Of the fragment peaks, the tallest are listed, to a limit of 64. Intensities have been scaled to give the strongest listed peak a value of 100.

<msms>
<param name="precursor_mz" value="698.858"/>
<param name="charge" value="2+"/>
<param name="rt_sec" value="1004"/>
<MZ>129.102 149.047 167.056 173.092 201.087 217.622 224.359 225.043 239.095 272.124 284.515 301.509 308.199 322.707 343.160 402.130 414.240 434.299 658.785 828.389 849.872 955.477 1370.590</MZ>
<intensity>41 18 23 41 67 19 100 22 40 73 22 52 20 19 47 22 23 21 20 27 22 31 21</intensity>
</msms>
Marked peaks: 955.48 y8; 201.09 b2 +AE; 272.12 b3 +A; 343.16 b4 +A; 129.10 y1-18; 173.09 a2
Peptide call: AEAAVKAEHDEVK
Confidence in the match: very likely, 90%
Alternatives: none close
Molecular formula: C59H97N17O22 | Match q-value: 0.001 | Protein match: Protein translocase subunit SecA (secA, A0ABY6I8V9) | Protein's organism: Streptomyces peucetius | Residues the ladder does not order: A1-E2, K6-K13

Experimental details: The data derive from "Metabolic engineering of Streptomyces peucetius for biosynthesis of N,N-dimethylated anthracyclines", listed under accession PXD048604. Derived from Streptomyces peucetius subsp. caesius. Cleaved with trypsin. Note that the data were acquired on Q Exactive HF with HCD fragmentation.